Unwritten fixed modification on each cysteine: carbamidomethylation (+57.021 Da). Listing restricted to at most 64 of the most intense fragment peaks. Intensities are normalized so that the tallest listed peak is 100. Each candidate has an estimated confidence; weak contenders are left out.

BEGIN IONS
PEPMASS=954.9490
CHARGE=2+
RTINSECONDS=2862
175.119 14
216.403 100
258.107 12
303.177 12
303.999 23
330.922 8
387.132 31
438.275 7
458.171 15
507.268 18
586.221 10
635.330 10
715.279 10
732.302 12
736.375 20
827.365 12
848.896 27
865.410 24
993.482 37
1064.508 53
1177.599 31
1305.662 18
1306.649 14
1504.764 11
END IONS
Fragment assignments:
ion	m/z
y(1)	175.12
y(2)	303.18
y(4)	507.27
y(5)	635.33
y(6)	736.38
y(7)	865.41
y(8)	993.48
y(9)	1064.51
y(10)	1177.60
y(11)	1305.66
y(13)	1504.76
b(2)	258.11
b(6)	732.30
b(3)-H2O	387.13
b(4)-H2O	458.17
b(5)-H2O	586.22
b(6)-NH3	715.28
b(7)-H2O	827.37
Suggested sequence: EQM(ox)AQQLAQETQGFQR
Conf.: very strong
Calculated monoisotopic mass: 1907.8796 Da
Precursor mass error: +2.0 ppm
Cleavages seen: 12 of 15
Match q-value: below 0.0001
Protein: Plectin (PLEC, A0A3Q1MRS3)
Location: 2518-2533
Organism: Bos taurus
Precursor neutral mass: 1907.883 Da

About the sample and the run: Sample organism: Bos taurus. Sample conditions: material: hypothalamic arcuate nucleus. The sample was digested using trypsin. How were the spectra acquired? On Q Exactive HF, using HCD.